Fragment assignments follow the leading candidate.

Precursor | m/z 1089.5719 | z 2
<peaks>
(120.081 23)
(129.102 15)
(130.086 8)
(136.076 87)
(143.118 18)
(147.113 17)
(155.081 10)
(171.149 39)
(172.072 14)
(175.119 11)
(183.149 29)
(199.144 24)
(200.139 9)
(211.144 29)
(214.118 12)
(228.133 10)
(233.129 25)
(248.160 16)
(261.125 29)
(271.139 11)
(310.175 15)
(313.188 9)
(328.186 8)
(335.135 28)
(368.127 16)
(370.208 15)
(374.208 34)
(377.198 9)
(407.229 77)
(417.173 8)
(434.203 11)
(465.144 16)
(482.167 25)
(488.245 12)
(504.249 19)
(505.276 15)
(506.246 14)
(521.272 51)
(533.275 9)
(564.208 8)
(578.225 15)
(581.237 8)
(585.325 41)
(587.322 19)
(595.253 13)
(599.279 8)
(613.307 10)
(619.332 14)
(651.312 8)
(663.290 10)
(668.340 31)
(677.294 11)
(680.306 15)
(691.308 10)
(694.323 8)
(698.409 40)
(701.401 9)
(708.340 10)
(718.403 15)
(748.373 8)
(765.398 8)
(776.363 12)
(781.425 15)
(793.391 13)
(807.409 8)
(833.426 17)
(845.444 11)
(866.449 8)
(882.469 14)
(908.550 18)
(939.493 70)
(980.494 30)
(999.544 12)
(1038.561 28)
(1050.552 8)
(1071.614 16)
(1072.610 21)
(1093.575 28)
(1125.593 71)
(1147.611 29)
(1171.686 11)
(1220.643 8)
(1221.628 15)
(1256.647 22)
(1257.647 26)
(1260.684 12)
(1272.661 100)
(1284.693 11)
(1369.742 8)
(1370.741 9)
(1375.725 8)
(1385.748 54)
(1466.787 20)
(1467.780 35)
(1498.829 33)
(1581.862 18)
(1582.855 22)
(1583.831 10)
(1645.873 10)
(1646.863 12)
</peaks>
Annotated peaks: {"147.113": "y1", "310.175": "y2", "407.229": "y3", "521.272": "y4", "668.340": "y5", "781.425": "y6", "882.469": "y7", "939.493": "y8", "1038.561": "y9", "1125.593": "y10", "1272.661": "y11", "1385.748": "y12", "1498.829": "y13", "1645.873": "y14", "199.144": "b2", "313.188": "b3", "370.208": "b4", "533.275": "b5", "680.306": "b6", "793.391": "b7", "129.102": "y1-H2O", "130.086": "y1-NH3", "504.249": "y4-NH3", "651.312": "y5-NH3", "1581.862": "y14-CH4SO", "776.363": "b7-NH3", "1221.628": "b11-H2O", "171.149": "a2", "505.276": "a5", "765.398": "a7", "172.072": "int(NG)", "214.118": "int(VN)", "261.125": "int(M(ox)L)", "271.139": "int(VNG)", "335.135": "int(NGY)", "368.127": "int(GYM(ox))", "374.208": "int(M(ox)LL)", "434.203": "int(VNGY)", "482.167": "int(NGYM(ox))", "120.081": "imm. F", "136.076": "imm. Y", "1582.855": "y14-CH4SO 13C", "1646.863": "y14 13C"}
Match: VVNGYM(ox)LLFSVGTLFNPYK
Match confidence: near certain, 99%
Theoretical neutral mass: 2177.1231 Da; Explained intensity: 57%; Bond coverage: 17 of 18; Neutral mass: 2177.129 Da; Order not shown by the fragments: none

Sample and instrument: Sample conditions: organism: Metallosphaera javensis; material: whole cells; treatment: none (host monoculture). Digested with trypsin. Note that the data were acquired on Orbitrap Exploris 480 with HCD fragmentation.